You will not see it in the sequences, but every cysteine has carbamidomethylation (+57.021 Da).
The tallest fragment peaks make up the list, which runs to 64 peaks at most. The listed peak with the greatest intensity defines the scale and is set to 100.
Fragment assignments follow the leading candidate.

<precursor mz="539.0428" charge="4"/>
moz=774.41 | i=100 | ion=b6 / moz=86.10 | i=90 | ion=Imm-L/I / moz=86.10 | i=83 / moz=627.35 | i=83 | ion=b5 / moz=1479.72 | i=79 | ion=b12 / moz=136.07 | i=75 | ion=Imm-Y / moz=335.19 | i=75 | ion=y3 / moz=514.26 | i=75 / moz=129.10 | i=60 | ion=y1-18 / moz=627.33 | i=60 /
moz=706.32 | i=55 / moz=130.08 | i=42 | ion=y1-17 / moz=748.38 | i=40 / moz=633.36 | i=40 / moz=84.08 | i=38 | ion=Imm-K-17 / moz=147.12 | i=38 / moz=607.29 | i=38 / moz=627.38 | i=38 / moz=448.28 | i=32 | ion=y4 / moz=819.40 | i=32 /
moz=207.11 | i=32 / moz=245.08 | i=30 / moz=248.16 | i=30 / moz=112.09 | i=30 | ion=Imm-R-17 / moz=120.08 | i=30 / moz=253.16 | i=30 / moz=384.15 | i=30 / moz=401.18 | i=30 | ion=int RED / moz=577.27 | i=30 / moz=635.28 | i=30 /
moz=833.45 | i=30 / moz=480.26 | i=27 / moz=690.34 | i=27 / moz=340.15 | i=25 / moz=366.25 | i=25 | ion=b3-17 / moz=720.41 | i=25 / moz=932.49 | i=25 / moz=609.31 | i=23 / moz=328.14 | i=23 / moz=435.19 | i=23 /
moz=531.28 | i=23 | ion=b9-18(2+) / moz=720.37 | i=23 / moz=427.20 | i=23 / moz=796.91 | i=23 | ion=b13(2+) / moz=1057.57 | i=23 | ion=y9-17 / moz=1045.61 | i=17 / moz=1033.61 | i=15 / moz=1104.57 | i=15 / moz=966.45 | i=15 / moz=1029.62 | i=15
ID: LLREDFAAYRDELIISTK, strong, 90%
Mods: none
Elemental formula: C97H157N25O30
Calculated mass: 2152.1528 Da
Precursor mass error: -5.0 ppm
Explained intensity: 43%
Bonds covered: 6 of 17
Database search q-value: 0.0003
Species: Escherichia coli

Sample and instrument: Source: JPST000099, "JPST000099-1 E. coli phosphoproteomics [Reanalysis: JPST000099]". The sample was sourced from Escherichia coli. The sample: extract: phosphopeptide enrichment. The digesting enzyme was trypsin. Instrument of acquisition: TripleTOF 5600.